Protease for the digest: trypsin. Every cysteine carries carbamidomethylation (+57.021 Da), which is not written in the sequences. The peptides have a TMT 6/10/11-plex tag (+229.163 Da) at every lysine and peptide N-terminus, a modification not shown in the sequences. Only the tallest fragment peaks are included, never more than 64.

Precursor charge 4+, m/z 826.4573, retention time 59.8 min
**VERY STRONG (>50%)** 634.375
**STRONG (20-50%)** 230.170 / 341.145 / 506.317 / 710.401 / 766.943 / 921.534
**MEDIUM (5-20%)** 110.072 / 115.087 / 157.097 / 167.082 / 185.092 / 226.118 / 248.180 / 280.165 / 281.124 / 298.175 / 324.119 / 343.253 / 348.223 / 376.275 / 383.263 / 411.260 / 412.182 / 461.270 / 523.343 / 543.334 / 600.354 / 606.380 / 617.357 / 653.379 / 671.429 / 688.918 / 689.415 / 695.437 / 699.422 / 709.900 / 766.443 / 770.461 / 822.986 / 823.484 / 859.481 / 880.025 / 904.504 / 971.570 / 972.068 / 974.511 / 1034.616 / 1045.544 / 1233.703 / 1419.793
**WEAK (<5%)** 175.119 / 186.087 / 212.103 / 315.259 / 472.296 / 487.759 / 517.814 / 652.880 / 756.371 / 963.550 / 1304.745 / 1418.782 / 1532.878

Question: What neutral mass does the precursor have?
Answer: With 1.00728 as the proton mass, (m/z − 1.00728) × 4 = 3301.800 Da.

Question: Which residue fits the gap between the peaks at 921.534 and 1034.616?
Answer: The match is leucine or isoleucine (L/I): gap 113.082, residue mass 113.084.

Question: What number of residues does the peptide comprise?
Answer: It has 25 residues.

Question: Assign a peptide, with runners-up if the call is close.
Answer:
* LYQPQDATTNPSLILNAAQIPEYRK [0.99]

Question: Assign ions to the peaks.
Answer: 376.275 y1; 695.437 y3; 348.223 y3^2; 921.534 y5; 461.270 y5^2; 1034.616 y6; 517.814 y6^2; 1233.703 y8; 617.357 y8^2; 1304.745 y9; 652.880 y9^2; 1418.782 y10; 709.900 y10^2; 766.443 y11^2; 822.986 y12^2; 971.570 y15^2; 343.253 b1; 506.317 b2; 634.375 b3; 859.481 b5; 974.511 b6; 1045.544 b7; 904.504 y5-17; 315.259 a1; 606.380 a3; 157.097 internal-PS-28; 167.082 internal-PS-18; 185.092 internal-PS; 186.087 internal-NA; 212.103 internal-NP; 226.118 internal-QP; 280.165 internal-PSL-18; 298.175 internal-PSL; 341.145 internal-PQD; 411.260 internal-PSLI; 412.182 internal-PQDA; 230.170 intact tag; 710.401 y10^2 isotope; 766.943 y11^2 isotope; 823.484 y12^2 isotope; 972.068 y15^2 isotope

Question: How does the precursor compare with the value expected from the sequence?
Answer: Theoretical m/z 826.4592; mass error -2.3 ppm.